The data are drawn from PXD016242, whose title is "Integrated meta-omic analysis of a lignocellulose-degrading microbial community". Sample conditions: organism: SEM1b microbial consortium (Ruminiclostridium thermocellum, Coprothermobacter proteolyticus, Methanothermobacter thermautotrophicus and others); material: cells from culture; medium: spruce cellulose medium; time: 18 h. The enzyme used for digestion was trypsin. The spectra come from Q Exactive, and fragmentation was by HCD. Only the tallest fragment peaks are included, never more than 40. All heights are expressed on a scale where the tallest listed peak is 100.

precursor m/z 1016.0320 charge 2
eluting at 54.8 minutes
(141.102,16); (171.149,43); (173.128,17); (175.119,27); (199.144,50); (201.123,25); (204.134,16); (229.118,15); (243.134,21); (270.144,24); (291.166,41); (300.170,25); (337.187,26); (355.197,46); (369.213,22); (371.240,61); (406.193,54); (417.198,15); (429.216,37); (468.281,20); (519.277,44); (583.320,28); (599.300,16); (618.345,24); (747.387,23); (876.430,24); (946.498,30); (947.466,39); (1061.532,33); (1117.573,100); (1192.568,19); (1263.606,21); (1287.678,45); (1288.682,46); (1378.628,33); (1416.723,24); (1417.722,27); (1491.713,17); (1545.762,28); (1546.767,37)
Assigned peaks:
ion	m/z
y2	204.13
y3	291.17
y4	406.19
y5	519.28
y6	618.35
y7	747.39
y8	876.43
y9	947.47
y11	1117.57
y13	1287.68
y14	1416.72
y15	1545.76
b2	199.14
b4-H2O	355.20
b5-H2O	468.28
a2	171.15
int SI-CO	173.13
int SI	201.12
int EV	229.12
int IE	243.13
int SSIE	417.20
y13 isotope	1288.68
y14 isotope	1417.72
y15 isotope	1546.77
Sequence: VVSSIEEGIGLAEEVIDSGK
Match confidence: high
PTMs: none
Chemical formula: C87H147N21O34
Calculated monoisotopic mass: 2030.0419 Da
Mass error: +3.7 ppm
Cleavages seen: 13 of 19
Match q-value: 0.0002
Organism: Acetivibrio thermocellus
Residues the ladder does not order: S3-I5, G8-I9, G10-L11, G19-K20